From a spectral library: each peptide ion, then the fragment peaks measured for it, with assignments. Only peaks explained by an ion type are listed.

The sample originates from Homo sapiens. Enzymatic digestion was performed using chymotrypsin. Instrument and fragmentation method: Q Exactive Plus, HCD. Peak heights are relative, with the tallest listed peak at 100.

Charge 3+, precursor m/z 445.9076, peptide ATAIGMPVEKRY
102.0552 6 E immonium
104.0531 17 M immonium
136.0755 21 Y immonium
145.0970 48 a2
155.0813 29 b2-H2O
157.1334 34 int AI-CO
169.1331 8 int PV-CO
171.1130 7 int IG
173.0919 31 b2
182.0810 11 y1
185.1281 12 int AI
197.1285 8 int PV
226.1183 23 b3-H2O
242.1495 36 int AIG
244.1298 3 b3
338.1817 4 y2
396.2238 97 y6^2+
461.7429 9 y7^2+
466.2773 15 y3
490.2549 32 y8^2+
546.7961 30 y9^2+
582.3160 15 y10^2+
595.3190 18 y4
694.3887 10 y5
791.4395 100 y6
979.5020 33 y8
ID confidence: 0.99

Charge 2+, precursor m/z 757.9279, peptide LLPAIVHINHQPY
101.0714 6 Q immonium
110.0714 4 H immonium
136.0757 3 Y immonium
141.1023 6 int PA-CO
169.0972 19 int PA
182.0813 8 y1
199.1806 31 a2
227.1754 11 b2
266.1248 5 int HQ
279.1339 100 y2
282.1811 17 int LPA
380.1673 5 int NHQ
381.2503 6 int PAIV
389.1829 8 y3-H2O
395.2657 6 b4
493.2513 4 int INHQ
518.3095 7 int PAIVH
618.8650 3 b11^2+
631.3920 7 int PAIVHI
636.3309 13 y11-NH3^2+
644.8437 33 y11^2+
658.2962 5 y5
744.4745 3 b7
771.3798 4 y6
857.5619 3 b8
908.4343 11 y7
1007.5043 9 y8
1108.6671 5 b10
1120.5894 4 y9
1236.7234 13 b11
1288.6825 15 y11
ID confidence: 0.99